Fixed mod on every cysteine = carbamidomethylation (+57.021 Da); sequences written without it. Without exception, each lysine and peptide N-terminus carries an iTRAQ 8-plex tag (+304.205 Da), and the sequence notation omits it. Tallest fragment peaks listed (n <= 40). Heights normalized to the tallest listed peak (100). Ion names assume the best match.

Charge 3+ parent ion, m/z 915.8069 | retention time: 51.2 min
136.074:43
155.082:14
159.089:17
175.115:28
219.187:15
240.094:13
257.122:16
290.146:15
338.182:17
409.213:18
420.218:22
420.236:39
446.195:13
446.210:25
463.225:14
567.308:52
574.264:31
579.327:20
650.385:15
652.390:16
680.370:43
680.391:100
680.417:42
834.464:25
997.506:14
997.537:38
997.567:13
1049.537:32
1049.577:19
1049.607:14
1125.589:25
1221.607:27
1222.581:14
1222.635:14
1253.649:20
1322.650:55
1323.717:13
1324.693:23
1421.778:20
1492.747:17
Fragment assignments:
* 338.18 = y2 +YR
* 409.21 = y3 +A
* 579.33 = y5 +GI
* 1049.54 = y9
* 1221.61 = y11 +GD
* 1322.65 = y12 +T
* 1492.75 = y14 +AV
* 420.24 = b1 +N[Deamidated]
* 567.31 = b2 +F
* 680.39 = b3 +L
* 834.46 = b5 +PG
* 997.54 = b6 +Y
* 1125.59 = b7 +Q
* 1253.65 = b8 +Q
* 1324.69 = b9 +A
* 652.39 = a3
* 155.08 = int PG
* 574.26 = int PGYQQ
* 136.07 = imm(Y)
* 159.09 = imm(W)
Leading candidate: N[Deamidated]FLPGYQQAVTGDWNVAGIAYR
Match probability: 99%
Mods: deamidation on N1
Precursor mass error: +4.5 ppm
Bond coverage: 14 of 21
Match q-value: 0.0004
Species: Arachis hypogaea
Residues the ladder does not order: P4-G5, G12-D13, W14-A17, G18-I19, Y21-R22

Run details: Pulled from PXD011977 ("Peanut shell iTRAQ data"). The biological material was derived from Arachis hypogaea. Sample conditions: run type: fraction series; material: shell; extract: high-pH reversed-phase peptide fraction; itraq channels: mixed treatment conditions. Protease for the digest: trypsin. Note that the instrument was TripleTOF 5600.